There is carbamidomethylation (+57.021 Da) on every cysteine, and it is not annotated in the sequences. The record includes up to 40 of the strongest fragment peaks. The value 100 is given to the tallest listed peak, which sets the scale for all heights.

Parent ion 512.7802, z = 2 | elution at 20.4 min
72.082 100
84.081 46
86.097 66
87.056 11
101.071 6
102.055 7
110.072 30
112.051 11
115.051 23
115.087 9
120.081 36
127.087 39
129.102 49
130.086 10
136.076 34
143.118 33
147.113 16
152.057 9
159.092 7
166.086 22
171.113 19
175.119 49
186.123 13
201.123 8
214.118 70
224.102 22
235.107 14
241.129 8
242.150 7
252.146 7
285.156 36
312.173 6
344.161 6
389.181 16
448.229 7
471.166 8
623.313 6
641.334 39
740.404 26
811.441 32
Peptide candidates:
1. [+43.0058]-AVAVESIHR	0.99
Mods: carbamylation on the N-terminus; Molecular formula: C43H73N15O14; Monoisotopic mass: 1023.5461 Da; Mass error: -0.3 ppm; Protein match: Protein MON2 homolog (MON2, Q7Z3U7)
Ions assigned:
72.082 100 imm(V)
84.081 46 ?
86.097 66 imm(L/I)
87.056 11 a1
101.071 6 ?
102.055 7 imm(E)
110.072 30 imm(H)
112.051 11 ?
115.051 23 b1
115.087 9 ?
120.081 36 ?
127.087 39 ?
129.102 49 ?
130.086 10 ?
136.076 34 ?
143.118 33 int(VA-28)
147.113 16 ?
152.057 9 ?
159.092 7 ?
166.086 22 ?
171.113 19 int(VA)
175.119 49 y1
186.123 13 a2
201.123 8 int(SI)
214.118 70 b2
224.102 22 ?
235.107 14 ?
241.129 8 ?
242.150 7 ?
252.146 7 ?
285.156 36 b3
312.173 6 ?
344.161 6 ?
389.181 16 ?
448.229 7 ?
471.166 8 ?
623.313 6 ?
641.334 39 y5
740.404 26 y6
811.441 32 y7

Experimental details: Source species: Homo sapiens. Sample details: material: lung tissue; clinical group: lung squamous cell carcinoma tumor; method: label-free LC-MS/MS, Q Exactive, basic reversed-phase fractionation; fraction: bRPLC fraction 04. Digestion enzyme: trypsin. Precursors were fragmented using HCD.